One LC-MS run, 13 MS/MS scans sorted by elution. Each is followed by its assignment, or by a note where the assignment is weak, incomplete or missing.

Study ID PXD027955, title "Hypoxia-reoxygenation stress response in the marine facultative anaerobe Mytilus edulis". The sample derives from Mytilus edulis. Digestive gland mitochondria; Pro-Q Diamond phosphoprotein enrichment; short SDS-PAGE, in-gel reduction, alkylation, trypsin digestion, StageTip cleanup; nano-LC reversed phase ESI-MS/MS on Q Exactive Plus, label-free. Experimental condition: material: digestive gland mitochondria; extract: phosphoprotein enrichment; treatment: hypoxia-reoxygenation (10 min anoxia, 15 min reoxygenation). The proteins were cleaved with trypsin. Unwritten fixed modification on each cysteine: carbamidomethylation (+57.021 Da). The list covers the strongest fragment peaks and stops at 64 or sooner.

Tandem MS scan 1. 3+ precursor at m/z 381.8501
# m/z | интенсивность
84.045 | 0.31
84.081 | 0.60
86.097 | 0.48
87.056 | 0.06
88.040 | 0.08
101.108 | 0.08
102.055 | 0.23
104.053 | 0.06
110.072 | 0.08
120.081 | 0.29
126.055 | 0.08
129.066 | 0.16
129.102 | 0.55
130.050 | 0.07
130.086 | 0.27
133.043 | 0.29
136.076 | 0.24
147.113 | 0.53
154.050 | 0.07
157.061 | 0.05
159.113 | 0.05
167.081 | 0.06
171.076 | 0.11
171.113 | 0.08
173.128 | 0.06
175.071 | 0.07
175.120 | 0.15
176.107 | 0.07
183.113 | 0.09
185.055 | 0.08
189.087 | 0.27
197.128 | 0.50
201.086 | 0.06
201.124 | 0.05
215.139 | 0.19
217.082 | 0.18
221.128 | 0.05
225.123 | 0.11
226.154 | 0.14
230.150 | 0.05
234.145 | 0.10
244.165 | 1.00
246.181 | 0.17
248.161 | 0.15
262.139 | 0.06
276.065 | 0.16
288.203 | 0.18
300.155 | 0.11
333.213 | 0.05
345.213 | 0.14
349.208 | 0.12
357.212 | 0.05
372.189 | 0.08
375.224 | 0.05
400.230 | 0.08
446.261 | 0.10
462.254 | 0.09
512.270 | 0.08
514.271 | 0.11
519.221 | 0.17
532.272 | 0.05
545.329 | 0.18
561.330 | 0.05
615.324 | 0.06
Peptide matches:
#1 NKEMEYTTK, 0.90
Modifications: none
Backbone bonds with an ion: 5 of 8
Order taken from the database: N1-E3, M4-E5
Annotated peaks: 147.113 (y1), 248.161 (y2), 349.208 (y3), 512.270 (y4), 372.189 (b3), 129.102 (y1-H2O), 130.086 (y1-NH3), 230.150 (y2-H2O), 87.056 (a1), 84.045 (imm. E-H2O), 84.081 (imm. K-NH3), 101.108 (imm. K), 102.055 (imm. E), 104.053 (imm. M), 136.076 (imm. Y)

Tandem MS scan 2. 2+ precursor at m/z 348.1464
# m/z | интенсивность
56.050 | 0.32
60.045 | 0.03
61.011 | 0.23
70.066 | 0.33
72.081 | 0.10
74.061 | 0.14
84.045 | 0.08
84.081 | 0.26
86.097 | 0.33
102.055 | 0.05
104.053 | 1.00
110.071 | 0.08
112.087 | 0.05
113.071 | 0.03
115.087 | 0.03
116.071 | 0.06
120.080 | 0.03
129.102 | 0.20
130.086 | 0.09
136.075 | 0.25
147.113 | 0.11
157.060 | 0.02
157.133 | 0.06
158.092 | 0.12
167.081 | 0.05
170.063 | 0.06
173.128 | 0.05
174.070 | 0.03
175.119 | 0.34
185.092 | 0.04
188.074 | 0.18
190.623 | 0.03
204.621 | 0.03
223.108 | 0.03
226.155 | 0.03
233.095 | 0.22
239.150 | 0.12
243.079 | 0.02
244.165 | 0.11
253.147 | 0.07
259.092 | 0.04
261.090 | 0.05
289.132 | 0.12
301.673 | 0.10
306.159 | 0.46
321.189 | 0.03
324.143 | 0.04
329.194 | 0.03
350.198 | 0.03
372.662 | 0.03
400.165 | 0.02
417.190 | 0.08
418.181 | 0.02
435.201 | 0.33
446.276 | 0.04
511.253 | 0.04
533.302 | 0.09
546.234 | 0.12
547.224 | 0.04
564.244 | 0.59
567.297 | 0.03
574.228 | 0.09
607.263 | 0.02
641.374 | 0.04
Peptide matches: not identified

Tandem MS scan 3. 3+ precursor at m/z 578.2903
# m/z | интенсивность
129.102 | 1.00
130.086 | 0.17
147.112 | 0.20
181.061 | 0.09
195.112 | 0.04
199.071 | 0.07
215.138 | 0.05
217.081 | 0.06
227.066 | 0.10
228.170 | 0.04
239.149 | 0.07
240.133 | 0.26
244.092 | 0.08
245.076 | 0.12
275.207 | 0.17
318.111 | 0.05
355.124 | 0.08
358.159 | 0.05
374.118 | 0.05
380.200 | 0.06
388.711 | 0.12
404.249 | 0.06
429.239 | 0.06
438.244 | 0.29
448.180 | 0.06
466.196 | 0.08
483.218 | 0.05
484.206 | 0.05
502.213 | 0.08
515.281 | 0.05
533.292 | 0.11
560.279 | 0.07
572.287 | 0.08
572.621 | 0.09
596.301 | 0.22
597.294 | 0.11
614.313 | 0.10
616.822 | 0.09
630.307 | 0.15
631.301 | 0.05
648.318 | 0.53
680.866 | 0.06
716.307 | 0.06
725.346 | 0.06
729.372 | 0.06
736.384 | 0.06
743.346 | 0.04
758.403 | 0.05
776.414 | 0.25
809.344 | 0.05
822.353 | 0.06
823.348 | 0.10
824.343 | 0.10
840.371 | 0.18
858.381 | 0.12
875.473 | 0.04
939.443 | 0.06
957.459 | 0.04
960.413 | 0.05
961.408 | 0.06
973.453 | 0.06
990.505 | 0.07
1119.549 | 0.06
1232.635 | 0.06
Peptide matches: not identified

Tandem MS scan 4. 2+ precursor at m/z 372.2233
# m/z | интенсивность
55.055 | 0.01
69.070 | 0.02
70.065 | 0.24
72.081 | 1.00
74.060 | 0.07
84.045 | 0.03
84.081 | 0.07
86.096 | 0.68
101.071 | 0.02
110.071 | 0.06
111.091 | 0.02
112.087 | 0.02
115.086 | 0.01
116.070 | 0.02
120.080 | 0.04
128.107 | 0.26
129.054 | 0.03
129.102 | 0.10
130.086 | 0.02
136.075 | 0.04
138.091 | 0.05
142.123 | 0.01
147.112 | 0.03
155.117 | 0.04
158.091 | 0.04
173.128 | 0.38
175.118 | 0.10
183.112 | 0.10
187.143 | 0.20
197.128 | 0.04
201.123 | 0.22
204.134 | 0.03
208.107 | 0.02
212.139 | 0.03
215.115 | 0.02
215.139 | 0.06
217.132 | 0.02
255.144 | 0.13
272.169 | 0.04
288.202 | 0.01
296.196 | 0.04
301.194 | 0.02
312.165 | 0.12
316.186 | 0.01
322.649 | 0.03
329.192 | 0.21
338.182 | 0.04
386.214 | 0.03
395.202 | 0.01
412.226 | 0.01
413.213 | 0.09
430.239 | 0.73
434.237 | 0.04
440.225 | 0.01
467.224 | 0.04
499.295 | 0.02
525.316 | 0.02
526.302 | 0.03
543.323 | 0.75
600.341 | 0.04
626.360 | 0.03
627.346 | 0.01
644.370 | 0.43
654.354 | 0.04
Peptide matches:
#1 VTITGPR, 0.98
Modifications: none
Backbone bonds with an ion: 6 of 6
Order taken from the database: none
Annotated peaks: 175.118 (y1), 272.169 (y2), 329.192 (y3), 430.239 (y4), 543.323 (y5), 644.370 (y6), 201.123 (b2), 158.091 (y1-NH3), 255.144 (y2-NH3), 312.165 (y3-NH3), 412.226 (y4-H2O), 413.213 (y4-NH3), 525.316 (y5-H2O), 526.302 (y5-NH3), 626.360 (y6-H2O), 627.346 (y6-NH3), 183.112 (b2-H2O), 296.196 (b3-H2O), 173.128 (a2), 187.143 (internal TI-CO), 197.128 (internal TI-H2O), 215.139 (internal TI), 316.186 (internal TIT), 70.065 (imm. P), 72.081 (imm. V), 74.060 (imm. T), 86.096 (imm. L/I), 112.087 (imm. R-NH3)

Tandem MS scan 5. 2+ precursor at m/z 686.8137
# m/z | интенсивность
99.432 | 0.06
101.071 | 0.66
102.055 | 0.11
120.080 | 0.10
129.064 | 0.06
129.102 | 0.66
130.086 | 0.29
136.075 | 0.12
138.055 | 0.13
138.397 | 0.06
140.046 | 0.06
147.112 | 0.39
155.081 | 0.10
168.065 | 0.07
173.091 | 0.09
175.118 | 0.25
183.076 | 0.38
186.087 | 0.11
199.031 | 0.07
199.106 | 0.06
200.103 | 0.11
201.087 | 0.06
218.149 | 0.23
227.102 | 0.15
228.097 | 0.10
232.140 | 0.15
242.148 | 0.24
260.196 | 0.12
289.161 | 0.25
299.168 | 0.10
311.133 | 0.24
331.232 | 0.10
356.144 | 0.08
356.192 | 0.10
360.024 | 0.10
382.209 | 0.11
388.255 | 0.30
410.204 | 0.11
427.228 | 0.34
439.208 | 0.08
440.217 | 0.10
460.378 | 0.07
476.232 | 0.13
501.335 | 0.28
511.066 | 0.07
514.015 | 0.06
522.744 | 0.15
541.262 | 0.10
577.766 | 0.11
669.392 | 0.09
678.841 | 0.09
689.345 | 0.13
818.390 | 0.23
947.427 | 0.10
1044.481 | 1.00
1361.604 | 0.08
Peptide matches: no confident match

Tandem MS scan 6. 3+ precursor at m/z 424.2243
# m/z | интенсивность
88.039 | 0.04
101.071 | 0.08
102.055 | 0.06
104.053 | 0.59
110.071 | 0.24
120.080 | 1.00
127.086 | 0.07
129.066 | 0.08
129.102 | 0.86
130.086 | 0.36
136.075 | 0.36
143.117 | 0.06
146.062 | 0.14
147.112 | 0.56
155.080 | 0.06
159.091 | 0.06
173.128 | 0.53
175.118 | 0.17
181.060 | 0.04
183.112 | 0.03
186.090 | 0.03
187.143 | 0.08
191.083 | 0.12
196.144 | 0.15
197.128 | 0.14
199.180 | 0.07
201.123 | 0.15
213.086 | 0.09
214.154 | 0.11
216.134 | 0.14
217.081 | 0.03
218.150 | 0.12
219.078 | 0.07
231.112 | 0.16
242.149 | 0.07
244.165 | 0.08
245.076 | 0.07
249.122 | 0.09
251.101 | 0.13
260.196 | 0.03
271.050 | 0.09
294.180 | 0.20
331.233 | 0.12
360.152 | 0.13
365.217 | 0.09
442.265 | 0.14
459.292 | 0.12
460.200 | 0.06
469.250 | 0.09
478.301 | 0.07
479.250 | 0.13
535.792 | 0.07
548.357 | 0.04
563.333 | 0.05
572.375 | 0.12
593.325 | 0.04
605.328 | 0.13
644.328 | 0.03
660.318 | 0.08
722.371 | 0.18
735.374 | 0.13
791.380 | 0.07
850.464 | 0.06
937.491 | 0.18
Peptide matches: no reliable match

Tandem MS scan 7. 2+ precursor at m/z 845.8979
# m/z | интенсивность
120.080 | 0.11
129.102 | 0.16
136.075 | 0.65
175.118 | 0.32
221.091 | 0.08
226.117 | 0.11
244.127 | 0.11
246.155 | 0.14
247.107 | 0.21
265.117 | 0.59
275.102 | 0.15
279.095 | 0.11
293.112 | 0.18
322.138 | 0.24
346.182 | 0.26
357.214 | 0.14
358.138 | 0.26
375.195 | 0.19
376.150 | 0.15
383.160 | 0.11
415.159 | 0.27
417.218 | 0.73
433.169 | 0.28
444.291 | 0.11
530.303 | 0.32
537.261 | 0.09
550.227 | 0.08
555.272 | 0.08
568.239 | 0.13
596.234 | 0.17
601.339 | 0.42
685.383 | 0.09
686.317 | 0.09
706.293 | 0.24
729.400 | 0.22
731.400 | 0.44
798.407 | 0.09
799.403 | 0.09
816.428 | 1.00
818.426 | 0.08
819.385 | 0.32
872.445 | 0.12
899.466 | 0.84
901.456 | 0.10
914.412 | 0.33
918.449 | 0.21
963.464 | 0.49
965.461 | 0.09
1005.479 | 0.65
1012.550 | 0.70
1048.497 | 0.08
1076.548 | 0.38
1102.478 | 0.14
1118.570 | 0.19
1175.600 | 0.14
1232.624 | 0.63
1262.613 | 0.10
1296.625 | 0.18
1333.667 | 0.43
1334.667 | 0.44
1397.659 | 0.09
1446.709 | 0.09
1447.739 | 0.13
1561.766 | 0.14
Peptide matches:
#1 EYTGYLM[Oxidation]SQAIAGNR at M+1, 0.90
Modifications: oxidation on M7
Backbone bonds with an ion: 11 of 14
Order taken from the database: E1-Y2, G4-Y5, G13-N14
Annotated peaks: 175.118 (y1), 346.182 (y3), 417.218 (y4), 530.303 (y5), 601.339 (y6), 729.400 (y7), 816.428 (y8), 963.464 (y9), 1076.548 (y10), 1296.625 (y12), 293.112 (b2), 799.403 (y8-NH3), 899.466 (y9-CH4SO), 1012.550 (y10-CH4SO), 1232.624 (y12-CH4SO), 275.102 (b2-H2O), 376.150 (b3-H2O), 433.169 (b4-H2O), 596.234 (b5-H2O), 265.117 (a2), 221.091 (internal GY), 322.138 (internal YTG), 136.075 (imm. Y)

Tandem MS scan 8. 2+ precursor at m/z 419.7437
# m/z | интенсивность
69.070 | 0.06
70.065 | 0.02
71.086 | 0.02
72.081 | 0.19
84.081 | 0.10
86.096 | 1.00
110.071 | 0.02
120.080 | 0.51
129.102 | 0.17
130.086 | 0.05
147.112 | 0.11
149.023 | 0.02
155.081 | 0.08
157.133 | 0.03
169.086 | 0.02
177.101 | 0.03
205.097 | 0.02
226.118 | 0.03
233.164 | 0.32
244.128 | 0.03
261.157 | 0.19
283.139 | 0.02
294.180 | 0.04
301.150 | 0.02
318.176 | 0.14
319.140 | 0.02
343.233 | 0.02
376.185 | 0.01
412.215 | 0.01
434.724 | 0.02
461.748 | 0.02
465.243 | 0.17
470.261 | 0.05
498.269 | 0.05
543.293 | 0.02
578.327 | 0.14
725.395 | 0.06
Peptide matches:
#1 IFLFGNK, 0.95
Modifications: none
Backbone bonds with an ion: 6 of 6
Order taken from the database: none
Annotated peaks: 147.112 (y1), 318.176 (y3), 465.243 (y4), 725.395 (y6), 261.157 (b2), 578.327 (b5), 129.102 (y1-H2O), 130.086 (y1-NH3), 244.128 (y2-NH3), 301.150 (y3-NH3), 233.164 (a2), 177.101 (internal FG-CO), 205.097 (internal FG), 319.140 (internal FGN), 84.081 (imm. K-NH3), 86.096 (imm. L/I), 120.080 (imm. F)

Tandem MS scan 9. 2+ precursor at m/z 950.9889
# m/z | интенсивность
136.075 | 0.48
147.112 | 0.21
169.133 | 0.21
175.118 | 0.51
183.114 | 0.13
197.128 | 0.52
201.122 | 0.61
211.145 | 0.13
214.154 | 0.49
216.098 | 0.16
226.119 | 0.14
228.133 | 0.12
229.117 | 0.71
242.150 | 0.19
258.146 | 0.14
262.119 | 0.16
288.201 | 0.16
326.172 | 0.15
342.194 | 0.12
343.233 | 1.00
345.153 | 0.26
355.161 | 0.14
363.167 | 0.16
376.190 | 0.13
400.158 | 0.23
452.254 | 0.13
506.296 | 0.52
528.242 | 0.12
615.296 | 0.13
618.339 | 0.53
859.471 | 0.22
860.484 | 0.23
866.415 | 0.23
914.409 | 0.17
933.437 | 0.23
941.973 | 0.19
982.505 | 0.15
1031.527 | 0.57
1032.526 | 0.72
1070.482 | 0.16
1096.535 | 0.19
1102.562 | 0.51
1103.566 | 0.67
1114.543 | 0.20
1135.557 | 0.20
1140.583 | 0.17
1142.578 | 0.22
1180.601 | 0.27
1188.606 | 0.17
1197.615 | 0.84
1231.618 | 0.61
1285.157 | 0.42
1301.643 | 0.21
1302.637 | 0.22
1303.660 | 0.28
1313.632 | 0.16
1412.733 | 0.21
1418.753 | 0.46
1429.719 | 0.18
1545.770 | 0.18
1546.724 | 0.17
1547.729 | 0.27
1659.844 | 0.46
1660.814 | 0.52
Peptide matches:
#1 VEFNTLTNTEVFYPVK, 0.90
Modifications: none
Backbone bonds with an ion: 6 of 15
Order taken from the database: V1-E2, N4-L6, T7-F12, P14-V15
Annotated peaks: 147.112 (y1), 343.233 (y3), 506.296 (y4), 1197.615 (y10), 229.117 (b2), 376.190 (b3), 1180.601 (y10-NH3), 201.122 (a2), 941.973 (p-H2O++), 345.153 (internal FNT-H2O), 363.167 (internal FNT), 136.075 (imm. Y)

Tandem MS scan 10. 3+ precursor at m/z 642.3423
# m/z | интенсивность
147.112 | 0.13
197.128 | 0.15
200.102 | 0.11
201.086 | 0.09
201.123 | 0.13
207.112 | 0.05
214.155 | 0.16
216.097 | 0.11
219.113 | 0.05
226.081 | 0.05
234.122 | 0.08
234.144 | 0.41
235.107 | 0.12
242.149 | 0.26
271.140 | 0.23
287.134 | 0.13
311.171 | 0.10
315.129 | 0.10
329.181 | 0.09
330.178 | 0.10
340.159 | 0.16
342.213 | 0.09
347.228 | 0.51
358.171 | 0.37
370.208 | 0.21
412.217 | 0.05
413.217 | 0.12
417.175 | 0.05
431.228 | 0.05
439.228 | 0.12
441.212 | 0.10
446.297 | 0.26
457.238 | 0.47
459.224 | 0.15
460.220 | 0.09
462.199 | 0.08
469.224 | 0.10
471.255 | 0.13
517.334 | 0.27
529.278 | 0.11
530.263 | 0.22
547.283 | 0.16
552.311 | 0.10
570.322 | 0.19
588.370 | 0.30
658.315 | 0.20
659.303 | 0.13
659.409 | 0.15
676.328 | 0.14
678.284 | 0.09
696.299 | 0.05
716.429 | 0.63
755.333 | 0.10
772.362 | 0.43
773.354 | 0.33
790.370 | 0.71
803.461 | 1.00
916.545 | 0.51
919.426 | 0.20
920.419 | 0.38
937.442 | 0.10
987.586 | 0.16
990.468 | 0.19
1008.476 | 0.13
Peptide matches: no peptide assigned
Some peaks fit a peptide that may have been co-isolated: QLSFAENFALSGAAAVISK, 3+, precursor 642.01. Ions: 147.112 (y1), 234.144 (y2), 242.149 (b2), 329.181 (b3), 347.228 (y3), 446.297 (y4), 517.334 (y5), 588.370 (y6), 659.409 (y7), 676.328 (b6), 716.429 (y8), 790.370 (b7), 803.461 (y9), 916.545 (y10), 937.442 (b8), 987.586 (y11), 1008.476 (b9)

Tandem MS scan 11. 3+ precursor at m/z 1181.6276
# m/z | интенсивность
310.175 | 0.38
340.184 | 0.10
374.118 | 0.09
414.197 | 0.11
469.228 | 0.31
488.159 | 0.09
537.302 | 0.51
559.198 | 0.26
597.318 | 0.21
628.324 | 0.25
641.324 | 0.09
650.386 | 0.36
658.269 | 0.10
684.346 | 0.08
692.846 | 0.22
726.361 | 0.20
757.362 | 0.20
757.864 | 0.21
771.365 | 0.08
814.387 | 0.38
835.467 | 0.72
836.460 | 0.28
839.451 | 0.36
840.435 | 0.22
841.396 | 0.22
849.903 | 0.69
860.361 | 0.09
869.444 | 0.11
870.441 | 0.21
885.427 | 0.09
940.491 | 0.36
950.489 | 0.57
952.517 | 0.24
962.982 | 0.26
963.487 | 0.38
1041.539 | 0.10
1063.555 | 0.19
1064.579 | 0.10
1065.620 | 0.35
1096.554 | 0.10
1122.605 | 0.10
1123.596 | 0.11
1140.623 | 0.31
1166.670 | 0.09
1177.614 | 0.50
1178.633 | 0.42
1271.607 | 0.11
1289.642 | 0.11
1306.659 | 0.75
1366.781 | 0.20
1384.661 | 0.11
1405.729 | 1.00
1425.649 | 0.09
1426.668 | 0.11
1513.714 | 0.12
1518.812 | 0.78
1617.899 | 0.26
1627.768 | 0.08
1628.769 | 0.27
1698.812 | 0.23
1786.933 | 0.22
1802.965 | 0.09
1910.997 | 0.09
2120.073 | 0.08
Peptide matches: none found

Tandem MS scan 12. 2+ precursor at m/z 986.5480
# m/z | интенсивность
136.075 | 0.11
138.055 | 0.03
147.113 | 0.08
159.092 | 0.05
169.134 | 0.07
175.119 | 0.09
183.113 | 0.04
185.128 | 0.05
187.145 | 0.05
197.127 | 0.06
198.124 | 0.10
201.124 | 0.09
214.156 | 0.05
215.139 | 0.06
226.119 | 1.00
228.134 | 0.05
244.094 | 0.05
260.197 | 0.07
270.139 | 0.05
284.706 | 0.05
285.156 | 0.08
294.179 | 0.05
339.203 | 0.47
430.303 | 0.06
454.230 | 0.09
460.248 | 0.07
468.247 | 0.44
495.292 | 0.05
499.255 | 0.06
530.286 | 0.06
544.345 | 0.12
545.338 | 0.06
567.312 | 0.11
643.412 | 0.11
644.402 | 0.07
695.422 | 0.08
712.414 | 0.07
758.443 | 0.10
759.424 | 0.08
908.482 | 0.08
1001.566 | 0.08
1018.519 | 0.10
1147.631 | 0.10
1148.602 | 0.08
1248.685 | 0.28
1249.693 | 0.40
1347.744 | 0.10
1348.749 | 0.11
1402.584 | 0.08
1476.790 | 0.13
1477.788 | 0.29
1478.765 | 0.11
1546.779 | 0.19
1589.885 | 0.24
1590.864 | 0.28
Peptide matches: none found

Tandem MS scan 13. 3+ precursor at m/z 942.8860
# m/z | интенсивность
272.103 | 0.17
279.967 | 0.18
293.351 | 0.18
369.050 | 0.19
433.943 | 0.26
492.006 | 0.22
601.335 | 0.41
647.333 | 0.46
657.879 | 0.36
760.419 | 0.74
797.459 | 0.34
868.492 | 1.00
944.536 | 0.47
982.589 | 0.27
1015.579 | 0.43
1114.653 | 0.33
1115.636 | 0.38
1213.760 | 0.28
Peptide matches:
#1 SVIPVVM[Oxidation]AGILAIYGLVVAALIANSIDK, 0.60
#2 another sequence or form, 0.40
Annotated peaks: 647.333 (y6), 760.419 (y7), 944.536 (y9), 1015.579 (y10), 1114.653 (y11)